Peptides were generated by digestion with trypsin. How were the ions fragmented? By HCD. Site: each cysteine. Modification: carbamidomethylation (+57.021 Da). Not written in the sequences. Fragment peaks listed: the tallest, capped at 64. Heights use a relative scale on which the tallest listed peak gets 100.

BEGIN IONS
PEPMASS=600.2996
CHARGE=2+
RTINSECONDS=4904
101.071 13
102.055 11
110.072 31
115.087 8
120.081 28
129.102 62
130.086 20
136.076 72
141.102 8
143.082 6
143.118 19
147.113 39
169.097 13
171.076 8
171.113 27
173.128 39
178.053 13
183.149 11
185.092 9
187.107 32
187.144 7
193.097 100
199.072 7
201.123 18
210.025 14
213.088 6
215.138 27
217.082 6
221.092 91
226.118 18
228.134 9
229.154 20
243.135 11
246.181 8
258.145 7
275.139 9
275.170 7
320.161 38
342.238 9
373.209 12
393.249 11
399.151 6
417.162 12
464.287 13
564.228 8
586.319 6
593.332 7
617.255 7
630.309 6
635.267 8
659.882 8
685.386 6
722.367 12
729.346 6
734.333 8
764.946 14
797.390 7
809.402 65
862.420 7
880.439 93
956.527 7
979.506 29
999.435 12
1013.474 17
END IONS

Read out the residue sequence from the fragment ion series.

From precursor m/z 600.2996 and charge 2+, the neutral mass comes to 1198.585 Da.

y series, reading in from the C-terminus, initial value water plus a proton (19.018):
y1 147.113: +128.095 = K
y2 246.181: +99.068 = V
y3 393.249: +147.068 = F
y4 464.287: +71.038 = A
y5 593.332: +129.045 = E
y6 722.367: +129.035 = E
y7 809.402: +87.035 = S
y8 880.439: +71.037 = A
y9 979.506: +99.067 = V
From the last y ion to the whole peptide (MH+): 220.09 = a gap that may be G + Y (this step gives no order)

Reading the b ions from the N-terminus, with a proton (1.007) as the start:
b2 221.092: +220.085 = a gap that may be G + Y (this step gives no order)
b3 320.161: +99.069 = V

Sequence with mass gaps: [gap 220.085]VASEEAFVK.

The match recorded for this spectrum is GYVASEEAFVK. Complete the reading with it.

220.085: GY, 220.085 by calculation
Peptide mass: 1198.587 Da (calculated).

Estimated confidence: high
Assignments:
102.055,immonium E
120.081,immonium F
129.102,y1-H2O
130.086,y1-NH3
136.076,immonium Y
143.118,internal-VA-CO
147.113,y1
171.113,internal-VA
193.097,a2
199.072,internal-SE-H2O
217.082,internal-SE
221.092,b2
229.154,y2-NH3
246.181,y2
258.145,internal-VAS
320.161,b3
393.249,y3
417.162,internal-ASEE
464.287,y4
593.332,y5
722.367,y6
809.402,y7
880.439,y8
979.506,y9